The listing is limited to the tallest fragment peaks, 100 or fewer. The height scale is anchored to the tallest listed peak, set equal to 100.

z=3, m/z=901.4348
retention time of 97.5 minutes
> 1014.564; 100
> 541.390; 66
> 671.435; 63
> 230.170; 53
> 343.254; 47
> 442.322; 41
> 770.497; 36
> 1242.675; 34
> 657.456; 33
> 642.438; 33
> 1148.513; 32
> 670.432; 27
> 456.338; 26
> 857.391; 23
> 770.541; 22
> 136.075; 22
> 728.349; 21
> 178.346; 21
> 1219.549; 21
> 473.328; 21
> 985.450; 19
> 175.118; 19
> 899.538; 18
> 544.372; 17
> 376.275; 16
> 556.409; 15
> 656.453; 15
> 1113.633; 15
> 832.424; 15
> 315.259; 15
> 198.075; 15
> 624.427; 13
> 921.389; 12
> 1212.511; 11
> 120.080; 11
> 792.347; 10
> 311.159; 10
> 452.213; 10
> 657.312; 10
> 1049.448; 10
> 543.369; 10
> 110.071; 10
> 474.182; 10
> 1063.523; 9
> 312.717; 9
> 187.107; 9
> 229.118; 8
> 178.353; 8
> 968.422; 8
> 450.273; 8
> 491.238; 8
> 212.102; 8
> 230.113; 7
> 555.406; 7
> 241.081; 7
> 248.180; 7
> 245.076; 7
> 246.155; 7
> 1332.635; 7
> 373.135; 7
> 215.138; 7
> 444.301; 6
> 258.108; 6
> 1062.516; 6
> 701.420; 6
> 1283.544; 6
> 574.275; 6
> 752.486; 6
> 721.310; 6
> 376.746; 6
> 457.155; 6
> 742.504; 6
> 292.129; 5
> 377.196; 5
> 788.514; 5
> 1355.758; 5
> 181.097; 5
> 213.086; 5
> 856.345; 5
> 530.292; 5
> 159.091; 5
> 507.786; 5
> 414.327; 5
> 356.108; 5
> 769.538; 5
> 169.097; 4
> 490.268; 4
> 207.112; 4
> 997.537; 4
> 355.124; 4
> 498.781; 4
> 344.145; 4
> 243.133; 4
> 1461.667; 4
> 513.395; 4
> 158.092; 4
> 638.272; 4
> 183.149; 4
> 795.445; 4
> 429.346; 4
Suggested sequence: [+229.1629]-LVVTQEDVELAYQEAM[+15.9949]M[+15.9949]NMAR [confident]
Modified residues: a TMT 6/10/11-plex tag on the N-terminus, oxidation on M16 and oxidation on M17 | Chemical formula: C111[13C]4H189N28[15N]O39S3 | Calculated monoisotopic mass: 2701.2964 Da | Precursor error: -5.1 ppm | Share of listed intensity explained: 48% | Backbone bonds with an ion: 16 of 20 | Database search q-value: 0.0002 | Precursor neutral mass: 2701.283 Da | Residues whose order the peaks leave open: A11-E14, A15-M16
Interpreted peaks: 1014.564 [b7]; 541.390 [b3]; 230.170 [cleaved tag]; 343.254 [b1]; 442.322 [b2]; 770.497 [b5]; 1242.675 [b9]; 642.438 [b4]; 136.075 [Imm-Y]; 175.118 [y1]; 899.538 [b6]; 1113.633 [b8]; 315.259 [a1]; 624.427 [b4-H2O]; 921.389 [y8-CH4SO]; 1212.511 [y10-CH4SO]; 792.347 [y7-CH4SO]; 1049.448 [y9-CH4SO]; 474.182 [internal TQED]; 491.238 [y4]; 246.155 [y2]; 373.135 [internal QED]; 1283.544 [y11-CH4SO]; 574.275 [y5-CH4SO]; 752.486 [b5-H2O]; 721.310 [y18(3+)]; 742.504 [a5]; 377.196 [y3]; 1355.758 [b10]; 856.345 [y7]; 414.327 [a2]; 997.537 [b7-NH3]; 355.124 [internal QED-H2O]; 344.145 [internal EDV]; 513.395 [a3]; 158.092 [y1-NH3]; 638.272 [y5]

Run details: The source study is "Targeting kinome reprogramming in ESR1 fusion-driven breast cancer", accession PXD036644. Organisms in this study: Homo sapiens and Mus musculus. Experimental condition: material: patient-derived xenograft tumor; clinical group: ER-positive breast cancer; fraction: 05. The peptides result from digestion with trypsin. Spectra from LTQ Orbitrap, fragmentation method HCD.